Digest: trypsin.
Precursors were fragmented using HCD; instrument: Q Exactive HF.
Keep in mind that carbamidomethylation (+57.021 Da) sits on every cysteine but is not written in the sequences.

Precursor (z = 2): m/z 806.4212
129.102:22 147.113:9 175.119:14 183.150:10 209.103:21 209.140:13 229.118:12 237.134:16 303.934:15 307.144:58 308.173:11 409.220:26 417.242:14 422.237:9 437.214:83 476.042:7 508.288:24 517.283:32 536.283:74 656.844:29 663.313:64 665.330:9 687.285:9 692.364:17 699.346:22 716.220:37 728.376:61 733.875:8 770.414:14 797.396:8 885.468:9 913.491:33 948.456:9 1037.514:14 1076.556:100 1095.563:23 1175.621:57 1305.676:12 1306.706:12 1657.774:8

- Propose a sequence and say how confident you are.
  VEAHVYGKPNPICK (99%)

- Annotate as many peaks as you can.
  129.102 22 y1-H2O
147.113 9 y1
175.119 14 none
183.150 10 none
209.103 21 internal-AH
209.140 13 internal-HV-CO
229.118 12 b2
237.134 16 internal-HV
303.934 15 none
307.144 58 y2
308.173 11 internal-AHV
409.220 26 a4
417.242 14 none
422.237 9 internal-PNPI
437.214 83 b4
476.042 7 none
508.288 24 a5
517.283 32 y4
536.283 74 b5
656.844 29 y11++
663.313 64 none
665.330 9 none
687.285 9 none
692.364 17 y12++
699.346 22 b6
716.220 37 none
728.376 61 y6
733.875 8 none
770.414 14 none
797.396 8 none
885.468 9 none
913.491 33 y8
948.456 9 none
1037.514 14 none
1076.556 100 y9
1095.563 23 b10
1175.621 57 y10
1305.676 12 none
1306.706 12 none
1657.774 8 none

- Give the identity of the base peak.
  For m/z 1076.556, the assignment is y9: the last 9 residues (YGKPNPICK), charge 1+.